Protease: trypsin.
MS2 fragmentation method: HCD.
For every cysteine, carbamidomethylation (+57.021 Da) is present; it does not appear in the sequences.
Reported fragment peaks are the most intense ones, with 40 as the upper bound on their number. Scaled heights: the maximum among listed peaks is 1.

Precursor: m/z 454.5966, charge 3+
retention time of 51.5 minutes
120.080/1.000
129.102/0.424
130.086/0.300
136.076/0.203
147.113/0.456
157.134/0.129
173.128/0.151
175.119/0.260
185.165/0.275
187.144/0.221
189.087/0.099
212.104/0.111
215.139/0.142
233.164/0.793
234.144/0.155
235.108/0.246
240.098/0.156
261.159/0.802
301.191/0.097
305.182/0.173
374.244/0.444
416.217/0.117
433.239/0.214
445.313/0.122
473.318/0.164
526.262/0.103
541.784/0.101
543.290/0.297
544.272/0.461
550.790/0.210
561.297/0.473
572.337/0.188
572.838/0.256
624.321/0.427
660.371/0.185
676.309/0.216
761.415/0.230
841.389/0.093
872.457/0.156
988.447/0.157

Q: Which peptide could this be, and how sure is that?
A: LFLVQTVQQASK, confident, 99%

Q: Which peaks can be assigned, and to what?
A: 147.113 = y1+; 234.144 = y2+; 305.182 = y3+; 433.239 = y4+; 561.297 = y5+; 660.371 = y6+; 761.415 = y7+; 261.159 = b2+; 374.244 = b3+; 129.102 = y1-H2O+; 130.086 = y1-NH3+; 416.217 = y4-NH3+; 543.290 = y5-H2O+; 544.272 = y5-NH3+; 233.164 = a2+; 120.080 = imm(F)

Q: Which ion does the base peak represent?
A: m/z 120.080 is imm(F): the immonium ion of phenylalanine.

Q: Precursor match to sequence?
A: Calculation gives m/z 454.5978, hence an error of -2.6 ppm.

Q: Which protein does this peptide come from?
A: Latexin (Lxn, P70202, Mus musculus), residues 31 to 42.